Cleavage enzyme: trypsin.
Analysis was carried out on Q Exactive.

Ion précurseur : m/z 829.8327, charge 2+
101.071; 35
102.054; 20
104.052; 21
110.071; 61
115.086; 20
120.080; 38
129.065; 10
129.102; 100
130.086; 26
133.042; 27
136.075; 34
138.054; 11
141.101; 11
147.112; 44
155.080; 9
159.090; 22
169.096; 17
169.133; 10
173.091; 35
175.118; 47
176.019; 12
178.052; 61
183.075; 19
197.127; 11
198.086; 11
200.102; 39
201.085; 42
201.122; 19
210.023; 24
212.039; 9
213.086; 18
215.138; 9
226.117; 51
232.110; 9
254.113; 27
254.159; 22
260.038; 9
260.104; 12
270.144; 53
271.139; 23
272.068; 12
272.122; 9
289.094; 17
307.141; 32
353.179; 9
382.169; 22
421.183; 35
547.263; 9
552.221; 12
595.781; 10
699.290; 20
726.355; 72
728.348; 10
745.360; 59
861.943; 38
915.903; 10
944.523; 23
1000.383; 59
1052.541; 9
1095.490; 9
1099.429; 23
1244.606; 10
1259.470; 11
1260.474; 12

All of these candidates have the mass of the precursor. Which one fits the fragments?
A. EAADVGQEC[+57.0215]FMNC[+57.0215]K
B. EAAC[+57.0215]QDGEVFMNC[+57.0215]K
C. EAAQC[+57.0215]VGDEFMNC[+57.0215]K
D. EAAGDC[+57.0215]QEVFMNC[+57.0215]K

Best fit: C

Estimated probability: 99%
Interpreted peaks: 101.071 immonium Q, 102.054 a1, 104.052 immonium M, 120.080 immonium F, 129.102 y1-H2O, 130.086 y1-NH3, 133.042 immonium C(cam), 147.112 y1, 173.091 a2, 183.075 b2-H2O, 201.085 b2, 254.113 b3-H2O, 271.139 internal AAQ, 272.122 b3, 307.141 y2, 382.169 b4-H2O, 421.183 y3, 552.221 y4, 699.290 y5, 1000.383 y8, 1259.470 y10, 1260.474 y10 isotope